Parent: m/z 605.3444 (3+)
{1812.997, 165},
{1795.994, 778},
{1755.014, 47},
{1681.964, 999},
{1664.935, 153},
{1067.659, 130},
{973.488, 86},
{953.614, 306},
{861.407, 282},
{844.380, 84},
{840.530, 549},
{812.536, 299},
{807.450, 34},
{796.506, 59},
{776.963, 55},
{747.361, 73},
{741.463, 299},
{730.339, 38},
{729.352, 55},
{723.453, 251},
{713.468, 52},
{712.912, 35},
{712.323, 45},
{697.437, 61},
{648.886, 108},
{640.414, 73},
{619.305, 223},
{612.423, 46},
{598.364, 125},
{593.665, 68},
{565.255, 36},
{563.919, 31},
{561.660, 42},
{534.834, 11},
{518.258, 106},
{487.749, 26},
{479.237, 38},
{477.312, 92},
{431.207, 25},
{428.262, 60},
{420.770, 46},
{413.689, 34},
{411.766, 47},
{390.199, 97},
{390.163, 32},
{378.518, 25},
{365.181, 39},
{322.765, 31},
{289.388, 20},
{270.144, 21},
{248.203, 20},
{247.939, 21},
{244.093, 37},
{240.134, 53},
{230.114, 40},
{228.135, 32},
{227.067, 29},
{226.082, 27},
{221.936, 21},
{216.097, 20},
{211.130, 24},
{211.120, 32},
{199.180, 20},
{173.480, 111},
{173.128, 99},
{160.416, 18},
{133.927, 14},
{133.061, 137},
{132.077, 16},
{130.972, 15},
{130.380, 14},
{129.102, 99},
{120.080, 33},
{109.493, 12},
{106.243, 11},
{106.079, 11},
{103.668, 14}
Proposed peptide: SIARVLTVINQTQKEN
Estimated confidence: 0.99
Modifications: none
Elemental formula: C77H136N24O26
Precursor mass error: +3.1 ppm
Backbone bonds with an ion: 12 of 15
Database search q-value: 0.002
Protein match: Large ribosomal subunit protein uL29 (RPL35, P42766)
Neutral mass: 1813.011 Da
Explained peaks: {"133.061": "y1", "173.128": "a2", "228.135": "internal-IN", "230.114": "internal-QT", "244.093": "y2-H2O", "365.181": "y6-H2O++", "390.199": "y3", "411.766": "b8-H2O++", "420.770": "b8++", "428.262": "b4", "431.207": "y7++", "477.312": "b9++", "479.237": "y8-NH3++", "487.749": "y8++", "518.258": "y4", "598.364": "b11++", "612.423": "a6", "619.305": "y5", "640.414": "b6", "648.886": "b12++", "712.912": "b13++", "713.468": "a7", "723.453": "b7-H2O", "729.352": "y6-H2O", "730.339": "y6-NH3", "741.463": "b7", "747.361": "y6", "776.963": "b14++", "807.450": "y14++", "812.536": "a8", "840.530": "b8", "844.380": "y7-NH3", "861.407": "y7", "953.614": "b9", "1067.659": "b10", "1664.935": "b15-NH3", "1681.964": "b15"}

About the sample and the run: In terms of species, the sample is from Homo sapiens. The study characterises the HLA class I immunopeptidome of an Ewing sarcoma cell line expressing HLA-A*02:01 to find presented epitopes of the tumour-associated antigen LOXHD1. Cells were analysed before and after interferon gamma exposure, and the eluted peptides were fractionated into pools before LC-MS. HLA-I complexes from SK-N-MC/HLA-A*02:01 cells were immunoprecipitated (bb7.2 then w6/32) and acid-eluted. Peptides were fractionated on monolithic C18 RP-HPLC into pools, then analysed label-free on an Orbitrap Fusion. Protease treatment was omitted before the peptides were measured. Acquisition was done on Orbitrap Fusion.